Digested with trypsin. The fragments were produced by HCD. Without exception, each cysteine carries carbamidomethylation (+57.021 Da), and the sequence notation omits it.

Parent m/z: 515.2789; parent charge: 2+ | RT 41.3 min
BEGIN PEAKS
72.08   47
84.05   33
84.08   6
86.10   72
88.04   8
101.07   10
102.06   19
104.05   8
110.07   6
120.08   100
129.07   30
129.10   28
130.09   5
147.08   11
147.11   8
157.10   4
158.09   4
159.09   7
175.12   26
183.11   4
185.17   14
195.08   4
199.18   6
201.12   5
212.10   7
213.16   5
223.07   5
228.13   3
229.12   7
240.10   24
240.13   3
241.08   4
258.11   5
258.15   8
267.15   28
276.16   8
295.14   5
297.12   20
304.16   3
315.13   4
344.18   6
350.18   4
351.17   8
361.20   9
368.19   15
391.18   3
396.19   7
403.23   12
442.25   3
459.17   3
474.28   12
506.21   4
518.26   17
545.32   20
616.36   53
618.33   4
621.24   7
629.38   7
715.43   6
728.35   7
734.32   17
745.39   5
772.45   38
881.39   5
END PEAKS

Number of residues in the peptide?
The peptide has 9 residues.

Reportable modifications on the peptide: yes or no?
No modification to report.

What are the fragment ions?
175.12 y1+ +R, 361.20 y2+ +W, 474.28 y3+ +L, 545.32 y4+ +A, 616.36 y5+ +A, 715.43 y6+ +V, 772.45 y7+ +G, 258.11 b2+ +EQ, 315.13 b3+ +G, 158.09 y1-NH3+, 442.25 y8-NH3++, 240.10 b2-H2O+, 241.08 b2-NH3+, 297.12 b3-H2O+, 396.19 b4-H2O+, 102.06 a1+, 129.10 internal-GV-CO, 157.10 internal-GV, 228.13 internal-GVA, 72.08 imm(V), 84.05 imm(E-H2O), 86.10 imm(L/I), 101.07 imm(Q), 159.09 imm(W)

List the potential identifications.
EQGVAALWR
Reliability: 0.99
Another precursor seems to contribute: FFLDDDEK/2 at m/z 514.73, with 147.11 y1+, 276.16 y2+, 295.14 b2+, 391.18 y3+, 506.21 y4+, 621.24 y5+, 734.32 y6+, 881.39 y7+